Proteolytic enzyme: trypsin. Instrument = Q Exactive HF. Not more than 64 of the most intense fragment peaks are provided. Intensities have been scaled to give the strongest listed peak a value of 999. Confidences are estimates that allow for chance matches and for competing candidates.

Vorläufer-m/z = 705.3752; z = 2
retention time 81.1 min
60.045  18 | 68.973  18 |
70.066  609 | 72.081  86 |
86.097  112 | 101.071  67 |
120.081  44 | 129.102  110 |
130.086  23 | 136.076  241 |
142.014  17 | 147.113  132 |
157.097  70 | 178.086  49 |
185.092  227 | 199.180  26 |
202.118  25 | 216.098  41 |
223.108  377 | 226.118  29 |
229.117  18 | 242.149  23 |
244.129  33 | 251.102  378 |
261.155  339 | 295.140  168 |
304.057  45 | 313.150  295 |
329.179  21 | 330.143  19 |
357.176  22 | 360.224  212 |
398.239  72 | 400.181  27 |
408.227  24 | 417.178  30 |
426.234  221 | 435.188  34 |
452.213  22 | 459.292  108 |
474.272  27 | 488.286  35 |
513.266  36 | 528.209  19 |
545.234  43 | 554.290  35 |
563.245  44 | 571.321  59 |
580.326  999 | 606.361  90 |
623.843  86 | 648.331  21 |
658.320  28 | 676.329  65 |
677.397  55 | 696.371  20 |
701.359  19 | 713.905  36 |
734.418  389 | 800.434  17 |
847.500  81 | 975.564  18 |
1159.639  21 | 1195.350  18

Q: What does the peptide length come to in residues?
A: 13 residues in total.

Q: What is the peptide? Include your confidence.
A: YSPSQIGAFVVNK
Chance of being right: 99%

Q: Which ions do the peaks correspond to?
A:
ion	m/z
immonium S	60.05
immonium P	70.07
immonium V	72.08
immonium L/I	86.10
immonium Q	101.07
immonium F	120.08
y1-18	129.10
y1-17	130.09
immonium Y	136.08
y1	147.11
int(SP-28)	157.10
int(SP)	185.09
int(SQ)	216.10
a2	223.11
int(QI)	242.15
y2-17	244.13
b2	251.10
y2	261.16
int(PSQ-18)	295.14
int(PSQ)	313.15
int(SQI)	329.18
b3-18	330.14
y3	360.22
int(SPSQ)	400.18
b4-18	417.18
int(PSQI)	426.23
b4	435.19
y4	459.29
y9^2+	488.29
b5-18	545.23
int(PSQIGA)	554.29
b5	563.25
y11-18^2+	571.32
y11^2+	580.33
y5	606.36
y12^2+	623.84
a6	648.33
b6-18	658.32
b6	676.33
y6	677.40
precursor-18^2+	696.37
y7	734.42
y8	847.50
y9	975.56
y11	1159.64

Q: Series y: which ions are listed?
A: y1, y2, y3, y4, y5, y6, y7, y8, y9, y11 and y12.